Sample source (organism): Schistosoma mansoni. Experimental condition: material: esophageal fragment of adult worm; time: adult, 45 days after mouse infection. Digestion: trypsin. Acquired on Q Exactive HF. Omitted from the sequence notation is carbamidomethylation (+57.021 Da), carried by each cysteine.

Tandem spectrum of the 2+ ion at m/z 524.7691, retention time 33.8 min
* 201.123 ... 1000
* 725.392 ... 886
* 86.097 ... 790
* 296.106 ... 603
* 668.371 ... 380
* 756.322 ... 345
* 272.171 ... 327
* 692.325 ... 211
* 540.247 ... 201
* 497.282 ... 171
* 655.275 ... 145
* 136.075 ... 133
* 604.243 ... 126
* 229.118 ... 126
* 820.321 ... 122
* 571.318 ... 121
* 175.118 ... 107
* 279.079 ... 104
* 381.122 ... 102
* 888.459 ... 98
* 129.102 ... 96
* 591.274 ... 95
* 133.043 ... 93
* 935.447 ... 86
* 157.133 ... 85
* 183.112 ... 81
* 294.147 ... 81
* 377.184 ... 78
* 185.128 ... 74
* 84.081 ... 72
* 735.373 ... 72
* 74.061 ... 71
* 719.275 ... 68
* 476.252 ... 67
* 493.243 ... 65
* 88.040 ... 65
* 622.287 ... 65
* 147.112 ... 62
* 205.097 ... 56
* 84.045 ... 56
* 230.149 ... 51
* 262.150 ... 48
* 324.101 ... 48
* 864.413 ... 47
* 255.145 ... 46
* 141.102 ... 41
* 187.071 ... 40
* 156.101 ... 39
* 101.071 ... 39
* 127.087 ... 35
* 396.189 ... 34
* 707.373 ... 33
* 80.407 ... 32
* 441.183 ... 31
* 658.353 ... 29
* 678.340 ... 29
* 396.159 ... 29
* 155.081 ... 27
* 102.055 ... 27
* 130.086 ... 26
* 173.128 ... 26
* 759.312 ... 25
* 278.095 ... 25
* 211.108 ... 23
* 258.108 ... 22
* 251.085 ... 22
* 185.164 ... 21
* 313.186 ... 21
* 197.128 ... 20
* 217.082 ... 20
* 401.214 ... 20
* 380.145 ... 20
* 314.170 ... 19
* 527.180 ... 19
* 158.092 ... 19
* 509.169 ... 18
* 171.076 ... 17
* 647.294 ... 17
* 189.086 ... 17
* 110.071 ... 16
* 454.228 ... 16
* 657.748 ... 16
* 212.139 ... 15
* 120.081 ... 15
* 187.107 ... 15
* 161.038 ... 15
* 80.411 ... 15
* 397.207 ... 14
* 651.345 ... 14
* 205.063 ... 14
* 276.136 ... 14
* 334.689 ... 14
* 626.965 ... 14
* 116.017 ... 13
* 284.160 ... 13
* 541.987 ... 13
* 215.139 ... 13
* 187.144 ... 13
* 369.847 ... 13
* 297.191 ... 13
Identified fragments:
y_1 +K: 147.112
y_4 +SCV: 493.243
y_5 +E: 622.287
y_6 +L: 735.373
y_7 +E: 864.413
y_8 +A: 935.447
b_2 +IA: 185.128
b_3 +E: 314.170
y_1-H2O: 129.102
y_1-NH3: 130.086
a_2: 157.133
imm(E-H2O): 84.045
imm(K-NH3): 84.081
imm(L/I): 86.097
imm(E): 102.055
imm(C(cam)): 133.043
Rank 1: IAELESCVK
Chance of being right: 99%
Next best: none
PTMs: only the fixed ones
Molecular formula: C44H77N11O16S
Calculated monoisotopic mass: 1047.5270 Da
Mass error: -3.2 ppm
Backbone bonds with an ion: 6 of 8
Measured neutral mass: 1047.524 Da
Probably co-isolated: CYGPGLEPR, charge 2, m/z 524.75; its peaks: y_1 175.118, y_2 272.171, b_2 324.101, b_3 381.122, y_3 401.214, y_5 571.318, y_6 668.371, y_7 725.392, y_8 888.459